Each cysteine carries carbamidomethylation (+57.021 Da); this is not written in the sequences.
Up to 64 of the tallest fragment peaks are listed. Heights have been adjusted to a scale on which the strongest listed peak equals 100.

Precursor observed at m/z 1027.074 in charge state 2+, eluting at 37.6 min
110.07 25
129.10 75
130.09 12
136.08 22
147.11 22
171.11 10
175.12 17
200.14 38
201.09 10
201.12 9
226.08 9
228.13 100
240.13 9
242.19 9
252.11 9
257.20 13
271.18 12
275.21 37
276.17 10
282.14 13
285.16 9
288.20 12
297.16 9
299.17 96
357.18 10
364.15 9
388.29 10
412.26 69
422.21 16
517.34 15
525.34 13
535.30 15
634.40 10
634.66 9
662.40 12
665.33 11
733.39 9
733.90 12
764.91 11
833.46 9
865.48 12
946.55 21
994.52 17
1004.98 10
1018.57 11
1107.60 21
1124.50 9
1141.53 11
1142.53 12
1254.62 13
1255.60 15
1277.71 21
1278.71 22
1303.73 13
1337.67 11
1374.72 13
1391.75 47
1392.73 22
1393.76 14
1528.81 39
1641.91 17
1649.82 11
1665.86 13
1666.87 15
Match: NLAIIHNGIIENYAEIKK
Certainty: 0.99
Runners-up: none found
Modifications: none; Formula: C93H153N25O27; Calculated mass: 2052.1368 Da; Bond coverage: 15 of 17; From protein: Glutamine--fructose-6-phosphate aminotransferase [isomerizing] (glmS, A0A1P8JKJ2); Location: 96-113; Protein's organism: Prevotella intermedia
Fragment assignments: y(1) (147.11), y(2) (275.21), y(3) (388.29), y(4) (517.34), y(7) (865.48), y(8) (994.52), y(9) (1107.60), y(11) (1277.71), y(12) (1391.75), y(13) (1528.81), y(13)++ (764.91), y(14) (1641.91), b(2) (228.13), b(3) (299.17), b(4) (412.26), b(5) (525.34), b(6) (662.40), b(8) (833.46), b(9) (946.55), b(13)++ (733.39), b(15) (1665.86), y(1)-H2O (129.10), y(1)-NH3 (130.09), y(2)-H2O (257.20), y(12)-NH3 (1374.72), b(3)-NH3 (282.14), a(2) (200.14), a(3) (271.18), a(6) (634.40), parent-NH3++ (1018.57), int. GI (171.11), int. AE (201.09), int. IK (242.19), int. HN (252.11), int. NGI (285.16), int. IEN (357.18), int. YAE (364.15), int. IHNG (422.21), immonium H (110.07), immonium Y (136.08), b(13)++ iso1 (733.90), y(11) iso1 (1278.71), b(15) iso1 (1666.87)

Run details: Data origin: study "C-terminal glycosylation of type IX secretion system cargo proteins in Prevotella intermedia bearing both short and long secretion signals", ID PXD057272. Sample from Prevotella intermedia ATCC 25611 = DSM 20706. The sample: strain: ATCC 25611; medium: brain-heart infusion and tryptic soy broth with hemin, vitamin K and cysteine; time: 24 h growth. The proteins were cleaved with trypsin. MS instrument: Orbitrap Fusion Lumos.